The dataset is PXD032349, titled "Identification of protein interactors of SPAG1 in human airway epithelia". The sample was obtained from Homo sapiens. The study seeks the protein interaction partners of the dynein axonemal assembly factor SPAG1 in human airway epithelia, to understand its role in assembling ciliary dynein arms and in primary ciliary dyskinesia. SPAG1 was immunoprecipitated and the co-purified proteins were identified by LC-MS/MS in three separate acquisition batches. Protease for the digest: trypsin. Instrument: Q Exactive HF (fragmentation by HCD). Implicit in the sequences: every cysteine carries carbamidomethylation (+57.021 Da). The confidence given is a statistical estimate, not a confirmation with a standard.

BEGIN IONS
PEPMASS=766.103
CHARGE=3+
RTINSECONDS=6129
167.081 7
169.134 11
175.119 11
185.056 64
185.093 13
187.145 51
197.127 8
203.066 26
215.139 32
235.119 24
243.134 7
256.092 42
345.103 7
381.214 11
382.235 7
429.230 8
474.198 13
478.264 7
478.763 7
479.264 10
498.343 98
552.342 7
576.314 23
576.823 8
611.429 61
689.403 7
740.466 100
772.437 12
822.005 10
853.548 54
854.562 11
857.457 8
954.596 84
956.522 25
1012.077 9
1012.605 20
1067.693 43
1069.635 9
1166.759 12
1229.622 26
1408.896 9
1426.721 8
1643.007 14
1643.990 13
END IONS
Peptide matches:
#1 DSAPSPVPHELVITIELPLLR: secure
Elemental formula: C105H174N26O31
Theoretical neutral mass: 2295.2838 Da
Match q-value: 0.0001
Taxon: Homo sapiens
Ion assignments:
167.081 → int PS-H2O
175.119 → y1
185.056 → b2-H2O
185.093 → int PS
187.145 → int IT-CO
203.066 → b2
215.139 → int IT
235.119 → int PH
243.134 → int EL
256.092 → b3-H2O
381.214 → int PSPV
479.264 → int HELV
498.343 → y4
576.314 → int PHELV
611.429 → y5
689.403 → int PHELVI
740.466 → y6
822.005 → y14++
853.548 → y7
954.596 → y8
1067.693 → y9
1166.759 → y10
1229.622 → b12
1408.896 → y12
1643.007 → y14